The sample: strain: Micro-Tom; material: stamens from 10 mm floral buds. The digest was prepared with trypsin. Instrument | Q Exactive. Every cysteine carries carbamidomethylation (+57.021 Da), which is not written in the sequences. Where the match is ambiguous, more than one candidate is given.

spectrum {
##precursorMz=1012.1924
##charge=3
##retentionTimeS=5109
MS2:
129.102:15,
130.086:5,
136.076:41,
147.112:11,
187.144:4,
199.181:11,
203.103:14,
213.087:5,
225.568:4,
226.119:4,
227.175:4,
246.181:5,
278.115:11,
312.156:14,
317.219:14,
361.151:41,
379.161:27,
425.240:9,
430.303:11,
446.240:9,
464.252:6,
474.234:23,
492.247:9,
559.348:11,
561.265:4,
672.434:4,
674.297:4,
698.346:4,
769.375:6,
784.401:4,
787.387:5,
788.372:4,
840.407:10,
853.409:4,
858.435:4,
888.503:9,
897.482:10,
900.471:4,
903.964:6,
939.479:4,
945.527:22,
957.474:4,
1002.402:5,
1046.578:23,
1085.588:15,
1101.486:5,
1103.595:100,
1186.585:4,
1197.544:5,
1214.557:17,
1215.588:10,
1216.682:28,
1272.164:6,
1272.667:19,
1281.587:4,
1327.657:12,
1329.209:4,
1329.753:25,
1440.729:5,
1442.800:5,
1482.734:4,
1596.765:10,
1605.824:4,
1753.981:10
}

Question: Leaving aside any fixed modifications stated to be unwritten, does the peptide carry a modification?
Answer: The answer is no.

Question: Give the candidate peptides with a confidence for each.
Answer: GGYTISDNSSGNKPDVILIGTGSELEIAVK
Reliability: 0.99

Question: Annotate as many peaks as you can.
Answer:
* 1103.60 = y11
* 361.15 = b4-H2O
* 136.08 = Imm-Y
* 1216.68 = y12
* 379.16 = b4
* 1329.75 = y13
* 474.23 = b5-H2O
* 1046.58 = y10
* 945.53 = y9
* 129.10 = y1-H2O
* 1085.59 = y11-H2O
* 317.22 = y3
* 312.16 = int(PDV)
* 430.30 = y4
* 199.18 = int(IL-CO)
* 147.11 = y1
* 278.12 = b3
* 559.35 = y5
* 1753.98 = y17
* 492.25 = b5
* 888.50 = y8
* 425.24 = int(PDVI)
* 464.25 = a5
* 1272.16 = y25++
* 130.09 = y1-NH3
* 246.18 = y2
* 213.09 = int(PD)
* 853.41 = b17++
* 561.27 = b6-H2O
* 1281.59 = b13
* 957.47 = b19-H2O++
* 227.18 = int(IL)
* 672.43 = y6

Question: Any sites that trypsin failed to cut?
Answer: None.

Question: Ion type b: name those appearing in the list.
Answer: b3, b4, b5, b13 and b17.

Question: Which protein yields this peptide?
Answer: transketolase (LOC101265735, A0A3Q7HEZ3), residues 620 to 649.

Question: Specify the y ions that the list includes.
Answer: y1, y2, y3, y4, y5, y6, y8, y9, y10, y11, y12, y13, y17 and y25.